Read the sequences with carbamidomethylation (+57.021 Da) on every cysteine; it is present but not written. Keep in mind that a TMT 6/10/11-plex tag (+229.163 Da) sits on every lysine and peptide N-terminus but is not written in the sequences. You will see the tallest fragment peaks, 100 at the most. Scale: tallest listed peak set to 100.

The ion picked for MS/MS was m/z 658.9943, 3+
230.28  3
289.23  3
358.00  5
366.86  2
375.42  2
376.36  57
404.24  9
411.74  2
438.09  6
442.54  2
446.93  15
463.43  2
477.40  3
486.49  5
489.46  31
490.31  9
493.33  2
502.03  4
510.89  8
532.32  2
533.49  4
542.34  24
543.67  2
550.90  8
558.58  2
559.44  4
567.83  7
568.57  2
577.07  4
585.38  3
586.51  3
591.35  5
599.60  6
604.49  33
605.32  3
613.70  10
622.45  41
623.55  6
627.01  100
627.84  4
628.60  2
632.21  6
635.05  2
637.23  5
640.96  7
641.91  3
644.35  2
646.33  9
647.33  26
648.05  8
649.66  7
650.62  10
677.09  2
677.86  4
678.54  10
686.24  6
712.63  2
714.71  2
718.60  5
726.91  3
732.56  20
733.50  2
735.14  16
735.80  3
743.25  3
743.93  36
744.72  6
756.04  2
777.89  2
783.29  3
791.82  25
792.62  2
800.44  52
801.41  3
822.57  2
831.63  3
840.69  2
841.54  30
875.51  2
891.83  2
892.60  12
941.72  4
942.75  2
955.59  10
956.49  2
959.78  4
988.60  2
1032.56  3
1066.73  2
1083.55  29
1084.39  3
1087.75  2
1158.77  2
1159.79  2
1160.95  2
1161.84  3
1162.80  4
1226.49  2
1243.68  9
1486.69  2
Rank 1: METSYNQCQDLK
Certainty: 0.99
PTMs: only the fixed ones
Formula: C77[13C]8H137N19[15N]2O28S2
Theoretical neutral mass: 1973.9592 Da
Precursor mass error: +0.9 ppm
Share of listed intensity explained: 53%
Bonds covered: 9 of 11
Protein match: CAP-Gly domain-containing linker protein 1 (Clip1, Q922J3)
Residues: 968-979
Taxon: Mus musculus
Observed mass: 1973.961 Da
Identified fragments: y1 (376.36); y5²⁺ (446.93); y2 (489.46); y6²⁺ (510.89); b7²⁺ (542.34); y7²⁺ (567.83); y3-H2O (586.51); b3 (591.35); y3 (604.49); y3 isotope (605.32); b8-H2O²⁺ (613.70); b8²⁺ (622.45); y8²⁺ (649.66); b4 (678.54); y4 (732.56); y4 isotope (733.50); b10-H2O²⁺ or y10-NH3²⁺ (735.14); b11-H2O²⁺ or b11-NH3²⁺ (791.82); b11²⁺ (800.44); b5 (841.54); y5 (892.60); b6 (955.59); b6 isotope (956.49); b7 (1083.55); b7 isotope (1084.39); b8 (1243.68); b10 (1486.69)

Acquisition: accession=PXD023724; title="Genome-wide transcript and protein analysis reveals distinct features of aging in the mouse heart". The sample originates from Mus musculus. Cleavage enzyme: trypsin. How were the spectra acquired? On Orbitrap Fusion, using CID. Fragment m/z values are accurate only to about 0.5.